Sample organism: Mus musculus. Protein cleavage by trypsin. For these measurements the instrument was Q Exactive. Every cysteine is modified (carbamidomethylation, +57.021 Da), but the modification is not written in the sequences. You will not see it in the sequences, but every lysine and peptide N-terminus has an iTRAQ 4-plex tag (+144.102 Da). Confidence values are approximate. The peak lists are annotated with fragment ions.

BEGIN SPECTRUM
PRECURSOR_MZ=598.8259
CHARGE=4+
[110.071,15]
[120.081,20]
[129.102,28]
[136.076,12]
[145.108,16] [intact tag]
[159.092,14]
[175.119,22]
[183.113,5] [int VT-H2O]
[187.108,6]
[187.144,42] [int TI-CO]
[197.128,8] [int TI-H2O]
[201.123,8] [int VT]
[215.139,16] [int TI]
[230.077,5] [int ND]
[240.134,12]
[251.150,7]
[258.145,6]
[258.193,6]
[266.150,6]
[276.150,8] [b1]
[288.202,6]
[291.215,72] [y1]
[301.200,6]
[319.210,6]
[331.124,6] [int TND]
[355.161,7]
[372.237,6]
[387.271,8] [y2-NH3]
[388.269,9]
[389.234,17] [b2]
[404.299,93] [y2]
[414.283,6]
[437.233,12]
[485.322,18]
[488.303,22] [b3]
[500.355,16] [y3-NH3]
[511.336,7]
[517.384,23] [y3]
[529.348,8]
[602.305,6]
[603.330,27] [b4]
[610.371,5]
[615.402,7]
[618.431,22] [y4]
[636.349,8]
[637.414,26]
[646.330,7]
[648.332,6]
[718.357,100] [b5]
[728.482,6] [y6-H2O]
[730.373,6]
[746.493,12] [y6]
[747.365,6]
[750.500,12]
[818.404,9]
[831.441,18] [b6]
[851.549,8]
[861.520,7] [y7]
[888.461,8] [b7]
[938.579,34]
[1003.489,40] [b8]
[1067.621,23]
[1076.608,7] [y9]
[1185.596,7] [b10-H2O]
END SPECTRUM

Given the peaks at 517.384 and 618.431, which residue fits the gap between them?
A residue mass of 101.048, that of threonine (T), matches the observed gap of 101.047.

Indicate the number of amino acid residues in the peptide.
Number of residues: 20.

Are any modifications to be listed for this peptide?
No, there is none to report.

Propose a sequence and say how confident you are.
MLVDDIGDVTITNDGATILK
Reliability: 0.99

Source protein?
T-complex protein 1 subunit alpha (Tcp1, P11983), residues 44 to 63.